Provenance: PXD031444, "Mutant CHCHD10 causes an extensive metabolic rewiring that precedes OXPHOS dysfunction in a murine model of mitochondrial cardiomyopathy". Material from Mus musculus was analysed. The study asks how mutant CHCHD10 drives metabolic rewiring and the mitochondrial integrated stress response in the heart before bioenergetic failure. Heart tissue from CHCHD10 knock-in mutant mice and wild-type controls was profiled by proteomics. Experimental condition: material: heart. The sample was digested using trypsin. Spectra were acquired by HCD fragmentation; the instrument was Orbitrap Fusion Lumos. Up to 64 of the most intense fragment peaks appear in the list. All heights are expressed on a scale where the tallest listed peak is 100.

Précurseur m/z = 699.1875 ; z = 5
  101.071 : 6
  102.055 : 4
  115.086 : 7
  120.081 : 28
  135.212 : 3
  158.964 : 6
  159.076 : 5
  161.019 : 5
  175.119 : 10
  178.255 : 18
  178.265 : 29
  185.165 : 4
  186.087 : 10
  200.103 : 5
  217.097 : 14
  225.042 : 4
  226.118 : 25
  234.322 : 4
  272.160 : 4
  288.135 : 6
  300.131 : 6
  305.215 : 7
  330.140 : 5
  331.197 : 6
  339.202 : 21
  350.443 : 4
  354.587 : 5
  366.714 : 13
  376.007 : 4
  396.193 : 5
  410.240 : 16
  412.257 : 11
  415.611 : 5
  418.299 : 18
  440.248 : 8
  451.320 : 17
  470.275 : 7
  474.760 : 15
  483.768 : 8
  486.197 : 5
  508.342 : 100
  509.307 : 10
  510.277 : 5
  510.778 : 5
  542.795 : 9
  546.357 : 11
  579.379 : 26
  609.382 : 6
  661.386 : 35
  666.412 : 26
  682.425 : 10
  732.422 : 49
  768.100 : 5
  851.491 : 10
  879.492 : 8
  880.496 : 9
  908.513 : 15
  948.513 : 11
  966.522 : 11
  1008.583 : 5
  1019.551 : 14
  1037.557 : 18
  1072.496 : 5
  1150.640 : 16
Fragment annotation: {"451.32": "y1", "508.34": "y2", "579.38": "y3", "666.41": "y4", "851.49": "y6", "908.51": "y7", "418.30": "b1", "546.36": "b2", "661.39": "b3", "732.42": "b4", "879.49": "b5", "966.52": "b6", "1037.56": "b7", "1150.64": "b8", "948.51": "b6-H2O", "1019.55": "b7-H2O", "159.08": "internal SA", "186.09": "internal GQ", "226.12": "internal PQ", "272.16": "internal SAI", "300.13": "internal GQN", "330.14": "internal GGQS", "339.20": "internal LPQ", "410.24": "internal PQIA", "412.26": "internal QIAV", "509.31": "internal PQIAV", "101.07": "imm(Q)", "120.08": "imm(F)", "305.22": "cleaved tag", "880.50": "b5 M+1"}
Sequence: (tmtpro)-LQDAFSAIGQNADLDLPQIAVVGGQSAGK(tmtpro) - near certain
Modified residues: a TMTpro tag on the N-terminus and a TMTpro tag on K29; Molecular formula: C141[13C]14H253N37[15N]4O49; Calculated monoisotopic mass: 3490.8917 Da; Explained intensity: 68%; Backbone bonds with an ion: 14 of 28; Protein match: Dynamin-1 (Dnm1, P39053); Residues: 16-44; Species: Mus musculus; Precursor neutral mass: 3490.901 Da; Order taken from the database: G9-V22, G24-Q25